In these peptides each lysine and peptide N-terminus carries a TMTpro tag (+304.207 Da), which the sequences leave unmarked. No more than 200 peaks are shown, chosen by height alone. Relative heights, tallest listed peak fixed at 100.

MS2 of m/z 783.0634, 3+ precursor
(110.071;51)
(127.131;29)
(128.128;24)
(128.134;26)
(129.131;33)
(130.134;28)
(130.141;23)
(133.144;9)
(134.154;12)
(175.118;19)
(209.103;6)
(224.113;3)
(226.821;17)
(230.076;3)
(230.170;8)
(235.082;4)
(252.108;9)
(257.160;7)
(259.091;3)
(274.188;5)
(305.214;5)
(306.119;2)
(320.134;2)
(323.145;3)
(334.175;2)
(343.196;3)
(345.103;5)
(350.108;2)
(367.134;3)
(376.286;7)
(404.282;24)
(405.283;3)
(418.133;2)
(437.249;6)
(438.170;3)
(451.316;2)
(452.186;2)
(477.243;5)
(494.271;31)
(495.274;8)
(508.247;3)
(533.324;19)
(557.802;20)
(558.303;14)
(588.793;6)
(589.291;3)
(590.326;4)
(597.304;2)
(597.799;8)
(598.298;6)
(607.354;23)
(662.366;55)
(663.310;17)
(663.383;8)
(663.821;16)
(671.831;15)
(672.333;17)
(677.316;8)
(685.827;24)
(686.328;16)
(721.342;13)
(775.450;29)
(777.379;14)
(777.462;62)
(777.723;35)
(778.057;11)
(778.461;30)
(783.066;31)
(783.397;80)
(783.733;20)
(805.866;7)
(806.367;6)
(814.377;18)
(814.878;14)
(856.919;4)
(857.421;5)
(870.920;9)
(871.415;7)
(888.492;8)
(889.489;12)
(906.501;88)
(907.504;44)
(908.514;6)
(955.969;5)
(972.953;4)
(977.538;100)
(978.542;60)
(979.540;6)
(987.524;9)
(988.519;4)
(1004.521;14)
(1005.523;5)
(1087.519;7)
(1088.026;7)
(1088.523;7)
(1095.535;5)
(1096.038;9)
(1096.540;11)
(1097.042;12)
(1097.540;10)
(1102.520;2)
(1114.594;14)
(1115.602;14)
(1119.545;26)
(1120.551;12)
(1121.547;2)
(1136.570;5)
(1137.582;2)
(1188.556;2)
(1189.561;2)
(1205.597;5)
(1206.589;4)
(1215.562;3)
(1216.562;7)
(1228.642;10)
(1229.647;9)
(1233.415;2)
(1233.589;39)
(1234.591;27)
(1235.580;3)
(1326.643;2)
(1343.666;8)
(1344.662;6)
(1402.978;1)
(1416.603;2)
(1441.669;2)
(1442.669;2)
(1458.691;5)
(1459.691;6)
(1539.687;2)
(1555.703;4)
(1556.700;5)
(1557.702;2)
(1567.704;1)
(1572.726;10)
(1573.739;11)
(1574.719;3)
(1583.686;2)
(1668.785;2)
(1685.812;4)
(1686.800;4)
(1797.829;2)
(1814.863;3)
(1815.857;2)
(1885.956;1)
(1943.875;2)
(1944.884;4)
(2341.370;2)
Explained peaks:
mz,ion
110.071,immonium H
127.131,tag reporter
128.128,tag reporter
128.134,tag reporter
129.131,tag reporter
130.134,tag reporter
130.141,tag reporter
133.144,tag reporter
134.154,tag reporter
175.118,y(1)
209.103,int. HA
224.113,int. NH-CO
230.076,int. ND
252.108,int. NH
257.160,y(2)-NH3
259.091,int. EE
274.188,y(2)
305.214,intact tag
323.145,int. NHA
334.175,int. IGY
345.103,int. NDD
367.134,int. DNH
376.286,a(1)
404.282,b(1)
405.283,b(1) 13C
437.249,y(3)
438.170,int. DNHA
452.186,int. NHAE
477.243,y(4)-NH3
494.271,y(4)
495.274,y(4) 13C
533.324,b(2)
557.802,y(10)^2
558.303,y(10)^2 13C
590.326,y(5)-NH3
607.354,y(5)
662.366,b(3)
663.821,y(12)-NH3^2
672.333,y(12)^2
677.316,b(9)-NH3^2
685.827,b(9)^2
686.328,b(9)^2 13C
721.342,b(10)^2
775.450,b(4)
777.462,y(7)
778.461,y(7) 13C
783.066,precursor^3
783.397,precursor^3 13C
783.733,precursor^3 13C2
805.866,b(12)-NH3^2
806.367,b(12)-NH3^2 13C
814.377,b(12)^2
814.878,b(12)^2 13C
870.920,b(13)^2
871.415,b(13)^2 13C
888.492,y(8)-H2O
889.489,b(5)
906.501,y(8)
907.504,y(8) 13C
908.514,y(8) 13C2
955.969,b(15)^2
977.538,y(9)
978.542,y(9) 13C
979.540,y(9) 13C2
1004.521,b(6)
1005.523,b(6) 13C
1102.520,b(7)-NH3
1114.594,y(10)
1115.602,y(10) 13C
1119.545,b(7)
1120.551,b(7) 13C
1121.547,b(7) 13C2
1205.597,a(8)
1216.562,b(8)-NH3
1228.642,y(11)
1229.647,y(11) 13C
1233.589,b(8)
1234.591,b(8) 13C
1326.643,y(12)-NH3
1343.666,y(12)
1344.662,y(12) 13C
1458.691,y(13)
1459.691,y(13) 13C
1555.703,y(14)-NH3
1556.700,y(14)-NH3 13C
1557.702,y(14)-NH3 13C2
1572.726,y(14)
1573.739,y(14) 13C
1668.785,y(15)-NH3
1685.812,y(15)
1797.829,y(16)-NH3
1814.863,y(16)
1815.857,y(16) 13C
Possible peptides:
1) VEEINDDNHAEGLIGYVR (confidence 0.99)
Modified residues: only the fixed ones
Calculated monoisotopic mass: 2346.1776 Da
Matched intensity: 83%
Bonds covered: 17 of 17
Observed mass: 2346.168 Da

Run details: The proteins underwent trypsin digestion. For these measurements the instrument was Orbitrap Fusion Lumos.